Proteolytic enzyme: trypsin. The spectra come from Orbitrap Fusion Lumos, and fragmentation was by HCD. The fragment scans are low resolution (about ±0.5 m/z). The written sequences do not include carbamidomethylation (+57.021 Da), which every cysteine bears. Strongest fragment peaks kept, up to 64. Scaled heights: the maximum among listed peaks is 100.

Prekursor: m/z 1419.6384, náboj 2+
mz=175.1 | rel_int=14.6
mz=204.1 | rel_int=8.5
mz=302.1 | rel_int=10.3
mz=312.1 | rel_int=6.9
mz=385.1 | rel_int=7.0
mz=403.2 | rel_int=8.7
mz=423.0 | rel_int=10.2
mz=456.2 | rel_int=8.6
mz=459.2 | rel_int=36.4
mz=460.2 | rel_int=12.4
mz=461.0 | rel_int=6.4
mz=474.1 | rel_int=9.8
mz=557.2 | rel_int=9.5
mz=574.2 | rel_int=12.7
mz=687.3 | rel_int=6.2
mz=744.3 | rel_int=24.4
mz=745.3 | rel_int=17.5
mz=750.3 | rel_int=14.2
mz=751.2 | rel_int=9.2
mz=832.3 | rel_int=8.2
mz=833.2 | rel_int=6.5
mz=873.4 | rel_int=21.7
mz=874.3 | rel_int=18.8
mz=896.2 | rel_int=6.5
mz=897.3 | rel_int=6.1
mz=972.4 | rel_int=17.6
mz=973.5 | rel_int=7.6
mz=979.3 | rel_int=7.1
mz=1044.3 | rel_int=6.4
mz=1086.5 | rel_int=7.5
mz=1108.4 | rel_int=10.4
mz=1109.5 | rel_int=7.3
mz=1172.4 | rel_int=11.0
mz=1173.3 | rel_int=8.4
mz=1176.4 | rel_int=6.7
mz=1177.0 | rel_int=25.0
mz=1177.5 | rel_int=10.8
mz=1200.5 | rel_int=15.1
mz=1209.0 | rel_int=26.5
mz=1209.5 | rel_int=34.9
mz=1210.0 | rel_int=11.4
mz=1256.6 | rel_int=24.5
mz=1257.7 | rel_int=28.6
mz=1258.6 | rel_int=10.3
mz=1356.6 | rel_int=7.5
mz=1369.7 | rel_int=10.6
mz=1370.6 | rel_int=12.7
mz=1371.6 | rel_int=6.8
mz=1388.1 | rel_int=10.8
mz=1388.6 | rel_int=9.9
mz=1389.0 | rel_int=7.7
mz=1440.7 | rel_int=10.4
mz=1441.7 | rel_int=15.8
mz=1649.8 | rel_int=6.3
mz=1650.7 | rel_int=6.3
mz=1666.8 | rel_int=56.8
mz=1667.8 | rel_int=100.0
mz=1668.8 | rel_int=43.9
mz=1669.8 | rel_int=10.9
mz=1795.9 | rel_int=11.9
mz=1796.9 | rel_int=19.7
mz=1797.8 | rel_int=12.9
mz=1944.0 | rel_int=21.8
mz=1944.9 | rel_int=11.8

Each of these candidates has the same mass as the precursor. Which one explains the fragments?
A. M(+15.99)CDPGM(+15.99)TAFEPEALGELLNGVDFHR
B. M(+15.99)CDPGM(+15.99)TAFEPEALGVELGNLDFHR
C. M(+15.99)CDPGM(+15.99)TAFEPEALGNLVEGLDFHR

Choose C, M(+15.99)CDPGM(+15.99)TAFEPEALGNLVEGLDFHR.

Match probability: 98%
What each peak is: 175.1 (y1); 312.1 (y2); 423.0 (b3); 459.2 (y3); 460.2 (y3 13C); 557.2 (y4-NH3); 574.2 (y4); 687.3 (y5); 744.3 (y6); 873.4 (y7); 896.2 (b8); 972.4 (y8); 973.5 (y8 13C); 1172.4 (b10); 1173.3 (b10 13C); 1256.6 (y11); 1369.7 (y12); 1440.7 (y13); 1649.8 (y15-NH3); 1650.7 (y15-NH3 13C); 1666.8 (y15); 1795.9 (y16)